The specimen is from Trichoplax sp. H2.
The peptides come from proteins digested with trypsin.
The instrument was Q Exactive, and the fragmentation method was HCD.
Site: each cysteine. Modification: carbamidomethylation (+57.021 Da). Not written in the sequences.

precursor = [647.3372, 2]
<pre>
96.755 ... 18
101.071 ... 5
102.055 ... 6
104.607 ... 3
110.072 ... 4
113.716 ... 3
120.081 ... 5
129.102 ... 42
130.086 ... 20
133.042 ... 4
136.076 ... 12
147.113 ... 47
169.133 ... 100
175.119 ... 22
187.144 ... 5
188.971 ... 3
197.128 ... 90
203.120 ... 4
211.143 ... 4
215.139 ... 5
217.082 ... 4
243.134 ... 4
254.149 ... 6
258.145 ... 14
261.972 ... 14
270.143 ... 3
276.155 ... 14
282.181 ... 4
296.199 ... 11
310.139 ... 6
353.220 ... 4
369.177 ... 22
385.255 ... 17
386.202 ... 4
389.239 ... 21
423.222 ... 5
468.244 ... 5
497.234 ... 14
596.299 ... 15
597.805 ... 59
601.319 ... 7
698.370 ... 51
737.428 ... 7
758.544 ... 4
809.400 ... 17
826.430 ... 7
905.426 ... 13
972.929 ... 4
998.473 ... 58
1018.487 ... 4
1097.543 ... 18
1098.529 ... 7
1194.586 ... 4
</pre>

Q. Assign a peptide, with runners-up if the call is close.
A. VPVGDQPPDIEK
Certainty: almost certain

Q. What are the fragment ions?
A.
- a_2, 169.133
- b_2, 197.128
- y_11^2, 597.805
- y_9, 998.473
- y_6, 698.370
- y_1, 147.113
- y_1-18, 129.102
- int PVGD, 369.177
- y_3, 389.239
- y_1-17, 130.086
- y_10, 1097.543
- y_7-17, 809.400
- b_6, 596.299
- y_2, 276.155
- y_2-18, 258.145
- int PVGDQ, 497.234
- b_9, 905.426
- b_3, 296.199
- y_7, 826.430
- y_5, 601.319
- int PPD, 310.139
- imm. E, 102.055
- int PVG, 254.149
- imm. Q, 101.071
- b_5, 468.244
- int IE-28, 215.139
- int PPDI, 423.222
- int IE, 243.134
- b_4, 353.220
- y_11, 1194.586

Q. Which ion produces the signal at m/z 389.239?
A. The peak at m/z 389.239 comes from y_3, that is, the last 3 residues (IEK), charge 1+.

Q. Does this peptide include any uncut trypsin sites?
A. No, none.